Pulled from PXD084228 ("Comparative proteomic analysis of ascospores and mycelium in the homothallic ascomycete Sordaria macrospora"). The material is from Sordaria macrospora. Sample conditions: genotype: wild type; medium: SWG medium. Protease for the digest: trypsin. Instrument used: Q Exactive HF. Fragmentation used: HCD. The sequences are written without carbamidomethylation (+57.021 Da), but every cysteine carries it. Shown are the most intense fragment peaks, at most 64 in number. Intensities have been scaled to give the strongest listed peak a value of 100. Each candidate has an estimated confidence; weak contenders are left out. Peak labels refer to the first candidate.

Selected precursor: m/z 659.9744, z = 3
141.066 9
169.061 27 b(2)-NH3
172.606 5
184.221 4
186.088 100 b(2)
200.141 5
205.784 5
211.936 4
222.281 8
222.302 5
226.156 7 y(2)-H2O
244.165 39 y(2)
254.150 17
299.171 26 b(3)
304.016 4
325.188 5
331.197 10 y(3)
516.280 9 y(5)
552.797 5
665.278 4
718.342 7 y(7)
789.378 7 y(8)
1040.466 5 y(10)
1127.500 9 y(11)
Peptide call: ANLADGATHSNHASDGQSPK
How sure: highly likely, 90%
PTMs: none
Mass error: +3.9 ppm
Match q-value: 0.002
Organism: Sordaria macrospora
Observed mass: 1976.901 Da
Residues the ladder does not order: A1-N2, A4-H9, N11-H12, S14-D15, G16-Q17, P19-K20